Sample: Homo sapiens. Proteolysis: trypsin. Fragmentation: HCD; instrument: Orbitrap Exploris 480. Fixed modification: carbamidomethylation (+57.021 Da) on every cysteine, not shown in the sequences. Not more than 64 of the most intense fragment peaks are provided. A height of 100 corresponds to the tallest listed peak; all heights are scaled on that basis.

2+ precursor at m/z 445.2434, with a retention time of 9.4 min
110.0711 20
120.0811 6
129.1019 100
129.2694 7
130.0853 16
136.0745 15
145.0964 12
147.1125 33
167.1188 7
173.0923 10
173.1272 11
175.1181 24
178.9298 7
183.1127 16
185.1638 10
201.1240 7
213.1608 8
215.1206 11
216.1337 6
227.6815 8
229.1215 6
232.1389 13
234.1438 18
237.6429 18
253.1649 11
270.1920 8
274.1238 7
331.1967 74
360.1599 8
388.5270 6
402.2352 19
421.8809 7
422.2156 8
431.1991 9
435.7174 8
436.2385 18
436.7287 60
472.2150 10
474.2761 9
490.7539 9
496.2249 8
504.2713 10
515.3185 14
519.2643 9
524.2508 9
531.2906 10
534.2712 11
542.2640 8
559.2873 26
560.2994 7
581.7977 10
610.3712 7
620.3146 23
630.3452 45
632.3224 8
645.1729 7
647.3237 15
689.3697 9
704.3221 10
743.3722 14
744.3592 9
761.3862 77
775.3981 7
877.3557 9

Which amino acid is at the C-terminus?
The residue is lysine (K).

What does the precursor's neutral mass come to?
888.472 Da, found by subtracting 1.00728 from the m/z and multiplying the difference by 2.

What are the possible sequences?
KMDLAPSK
Chance of being right: 0.99

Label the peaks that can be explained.
- y1-H2O, 129.1019
- y1-NH3, 130.0853
- y1, 147.1125
- y2-H2O, 216.1337
- y2, 234.1438
- y3, 331.1967
- MDL internal, 360.1599
- y4, 402.2352
- parent-H2O^2, 436.2385
- parent-NH3^2, 436.7287
- y5, 515.3185
- a5, 531.2906
- b5-NH3, 542.2640
- b5, 559.2873
- y6, 630.3452
- b7, 743.3722
- y7-NH3, 744.3592
- y7, 761.3862

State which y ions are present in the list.
y1, y2, y3, y4, y5, y6 and y7.